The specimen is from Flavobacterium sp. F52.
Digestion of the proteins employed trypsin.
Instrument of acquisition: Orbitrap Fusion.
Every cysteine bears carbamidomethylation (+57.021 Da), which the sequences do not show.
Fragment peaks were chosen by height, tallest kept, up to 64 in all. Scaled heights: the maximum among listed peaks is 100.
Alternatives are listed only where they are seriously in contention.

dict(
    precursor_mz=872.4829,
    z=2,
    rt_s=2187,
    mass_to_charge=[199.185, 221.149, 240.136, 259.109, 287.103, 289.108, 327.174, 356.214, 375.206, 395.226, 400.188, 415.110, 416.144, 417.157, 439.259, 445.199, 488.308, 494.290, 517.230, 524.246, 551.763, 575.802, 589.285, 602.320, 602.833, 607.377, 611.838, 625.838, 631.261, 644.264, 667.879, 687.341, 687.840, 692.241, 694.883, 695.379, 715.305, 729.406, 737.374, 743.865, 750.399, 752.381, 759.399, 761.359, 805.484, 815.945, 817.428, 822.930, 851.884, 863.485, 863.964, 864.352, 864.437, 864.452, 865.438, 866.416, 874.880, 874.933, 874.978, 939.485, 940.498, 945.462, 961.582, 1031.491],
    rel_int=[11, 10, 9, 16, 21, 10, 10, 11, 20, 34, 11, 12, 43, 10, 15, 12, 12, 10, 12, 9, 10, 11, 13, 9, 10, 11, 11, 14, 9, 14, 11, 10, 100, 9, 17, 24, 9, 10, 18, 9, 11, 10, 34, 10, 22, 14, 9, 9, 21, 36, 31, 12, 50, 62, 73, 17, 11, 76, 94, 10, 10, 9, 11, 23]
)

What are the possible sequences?
LIETYYRPTLVFTK
How sure: 0.99

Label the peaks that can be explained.
395.226: y3; 494.290: y4; 607.377: y5; 805.484: y7; 961.582: y8; 694.883: y11++; 759.399: y12++; 815.945: y13++; 356.214: b3; 939.485: b7; 625.838: b10++; 750.399: y12-H2O++; 439.259: b4-H2O; 602.320: b5-H2O; 863.485: parent-H2O++; 863.964: parent-NH3++; 695.379: y11++ M+1